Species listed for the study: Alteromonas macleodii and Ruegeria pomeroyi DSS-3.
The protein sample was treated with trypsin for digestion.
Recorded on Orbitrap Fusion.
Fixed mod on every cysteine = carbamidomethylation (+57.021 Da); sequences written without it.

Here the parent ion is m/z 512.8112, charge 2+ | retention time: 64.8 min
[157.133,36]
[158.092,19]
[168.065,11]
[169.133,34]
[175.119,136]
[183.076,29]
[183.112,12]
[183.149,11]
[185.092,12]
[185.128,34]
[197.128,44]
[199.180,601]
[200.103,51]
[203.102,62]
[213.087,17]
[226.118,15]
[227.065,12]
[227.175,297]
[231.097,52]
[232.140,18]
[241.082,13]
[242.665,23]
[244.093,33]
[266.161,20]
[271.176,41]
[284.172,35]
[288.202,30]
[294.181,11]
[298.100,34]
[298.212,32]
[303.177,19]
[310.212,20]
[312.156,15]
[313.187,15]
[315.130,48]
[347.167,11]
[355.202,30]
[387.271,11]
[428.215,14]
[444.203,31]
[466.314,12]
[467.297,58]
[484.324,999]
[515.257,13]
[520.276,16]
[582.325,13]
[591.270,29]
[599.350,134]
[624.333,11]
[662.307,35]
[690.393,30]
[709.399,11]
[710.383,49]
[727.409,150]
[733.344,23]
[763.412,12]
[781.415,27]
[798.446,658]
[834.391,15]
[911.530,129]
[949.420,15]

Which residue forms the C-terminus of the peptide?
That is arginine (R).

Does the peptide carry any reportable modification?
None.

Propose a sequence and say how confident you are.
ILAQDPVLR, probability 0.99

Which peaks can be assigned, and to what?
157.133 (LA-CO internal), 158.092 (y1-NH3), 169.133 (PV-CO internal), 175.119 (y1), 185.092 (DP-CO internal), 185.128 (LA internal), 197.128 (PV internal), 199.180 (a2), 200.103 (AQ internal), 213.087 (DP internal), 227.175 (b2), 242.665 (y4^2+), 244.093 (QD internal), 271.176 (y2-NH3), 288.202 (y2), 298.212 (b3), 310.212 (PVL internal), 312.156 (DPV internal), 313.187 (LAQ internal), 315.130 (AQD internal), 355.202 (y6-H2O^2+), 387.271 (y3), 428.215 (LAQD internal), 466.314 (y4-H2O), 467.297 (y4-NH3), 484.324 (y4), 582.325 (y5-NH3), 599.350 (y5), 709.399 (y6-H2O), 710.383 (y6-NH3), 727.409 (y6), 781.415 (y7-NH3), 798.446 (y7), 911.530 (y8)

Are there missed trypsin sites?
Zero.

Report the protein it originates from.
AsmA family protein (SPO0945, Q5LUV7, Ruegeria pomeroyi), residues 105 to 113.

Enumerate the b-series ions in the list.
b2 and b3.

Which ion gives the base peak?
Identity of m/z 484.324: y4 - the last 4 residues (PVLR), charge 1+.